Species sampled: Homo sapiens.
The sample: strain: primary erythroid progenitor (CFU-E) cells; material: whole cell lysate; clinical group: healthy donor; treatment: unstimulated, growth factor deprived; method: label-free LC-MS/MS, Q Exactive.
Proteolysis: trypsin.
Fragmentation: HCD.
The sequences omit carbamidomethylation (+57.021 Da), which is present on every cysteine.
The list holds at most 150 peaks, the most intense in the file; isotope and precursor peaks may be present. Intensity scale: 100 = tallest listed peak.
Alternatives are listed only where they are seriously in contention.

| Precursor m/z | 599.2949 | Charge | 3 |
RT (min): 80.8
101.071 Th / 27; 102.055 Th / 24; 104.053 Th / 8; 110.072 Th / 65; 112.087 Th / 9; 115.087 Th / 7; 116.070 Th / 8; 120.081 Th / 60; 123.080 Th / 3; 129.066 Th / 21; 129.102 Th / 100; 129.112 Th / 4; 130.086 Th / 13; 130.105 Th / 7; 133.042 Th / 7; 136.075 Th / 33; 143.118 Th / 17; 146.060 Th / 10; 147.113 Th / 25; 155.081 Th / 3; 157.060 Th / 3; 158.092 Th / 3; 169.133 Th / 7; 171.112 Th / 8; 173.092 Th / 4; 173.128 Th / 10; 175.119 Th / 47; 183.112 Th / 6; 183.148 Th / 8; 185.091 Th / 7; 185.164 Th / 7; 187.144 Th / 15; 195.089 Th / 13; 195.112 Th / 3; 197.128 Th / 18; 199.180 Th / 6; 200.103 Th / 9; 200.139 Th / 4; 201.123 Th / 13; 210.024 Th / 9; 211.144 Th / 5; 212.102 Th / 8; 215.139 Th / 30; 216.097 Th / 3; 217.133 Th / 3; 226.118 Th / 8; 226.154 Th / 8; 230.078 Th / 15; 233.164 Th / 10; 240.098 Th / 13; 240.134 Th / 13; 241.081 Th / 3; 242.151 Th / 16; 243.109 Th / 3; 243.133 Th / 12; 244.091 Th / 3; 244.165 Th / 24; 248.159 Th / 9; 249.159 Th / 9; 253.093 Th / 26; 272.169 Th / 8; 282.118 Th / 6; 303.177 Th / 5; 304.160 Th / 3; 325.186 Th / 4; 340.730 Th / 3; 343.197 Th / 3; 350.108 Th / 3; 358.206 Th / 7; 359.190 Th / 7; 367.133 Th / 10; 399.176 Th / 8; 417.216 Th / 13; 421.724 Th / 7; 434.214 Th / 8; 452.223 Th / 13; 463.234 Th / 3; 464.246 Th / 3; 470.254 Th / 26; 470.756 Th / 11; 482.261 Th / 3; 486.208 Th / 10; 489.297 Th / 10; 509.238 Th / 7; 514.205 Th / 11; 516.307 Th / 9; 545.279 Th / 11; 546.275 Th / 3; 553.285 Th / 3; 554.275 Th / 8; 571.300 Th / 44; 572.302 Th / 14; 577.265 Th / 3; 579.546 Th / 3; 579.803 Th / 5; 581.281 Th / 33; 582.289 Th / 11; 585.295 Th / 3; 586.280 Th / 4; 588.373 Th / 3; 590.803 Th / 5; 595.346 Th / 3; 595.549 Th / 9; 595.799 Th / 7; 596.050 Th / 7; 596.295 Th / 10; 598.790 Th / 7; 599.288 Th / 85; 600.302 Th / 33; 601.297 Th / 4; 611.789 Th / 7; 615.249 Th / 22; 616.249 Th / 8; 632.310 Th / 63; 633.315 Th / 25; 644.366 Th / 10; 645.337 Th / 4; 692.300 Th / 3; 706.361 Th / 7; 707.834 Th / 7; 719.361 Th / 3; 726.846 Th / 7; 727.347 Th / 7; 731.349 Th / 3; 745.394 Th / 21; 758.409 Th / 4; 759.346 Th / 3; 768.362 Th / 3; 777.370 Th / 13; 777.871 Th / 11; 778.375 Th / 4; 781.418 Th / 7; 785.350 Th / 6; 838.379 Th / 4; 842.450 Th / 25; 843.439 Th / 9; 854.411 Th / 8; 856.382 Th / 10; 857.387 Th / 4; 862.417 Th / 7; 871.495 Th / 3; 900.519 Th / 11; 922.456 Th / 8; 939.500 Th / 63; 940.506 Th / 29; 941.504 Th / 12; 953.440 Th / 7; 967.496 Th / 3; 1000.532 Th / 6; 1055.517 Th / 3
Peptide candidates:
  AGLTFNHDPPLSQNQR picked at isotope +1 | 0.85
  something else | 0.15
Protein match: Protein MON2 homolog (MON2, Q7Z3U7) | Residues: 845-860 | Species: Homo sapiens | Precursor neutral mass: 1794.863 Da (M+1 peak)
Fragment matches: 101.07 a2+ | 110.07 H immonium | 112.09 R-NH3 immonium | 120.08 F immonium | 129.07 b2+ | 129.11 R immonium | 158.09 y1-NH3+ | 175.12 y1+ | 242.15 b3+ | 303.18 y2+ | 325.19 b4-H2O+ | 343.20 b4+ | 367.13 int. NHD | 399.18 int. FNH | 417.22 y3+ | 421.72 y7++ | 470.25 y8++ | 470.76 y8++ 13C | 514.21 int. FNHD | 545.28 y4+ | 596.30 y10++ | 632.31 y5+ | 633.32 y5+ 13C | 726.85 y12++ | 727.35 y12++ 13C | 745.39 y6+ | 768.36 y13-H2O++ | 777.37 y13++ | 777.87 y13++ 13C | 778.38 y13++ 13C2 | 838.38 b8-H2O+ | 842.45 y7+ | 856.38 b8+ | 857.39 b8+ 13C | 862.42 y15++ | 922.46 y8-NH3+ | 939.50 y8+ | 940.51 y8+ 13C | 941.50 y8+ 13C2 | 953.44 b9+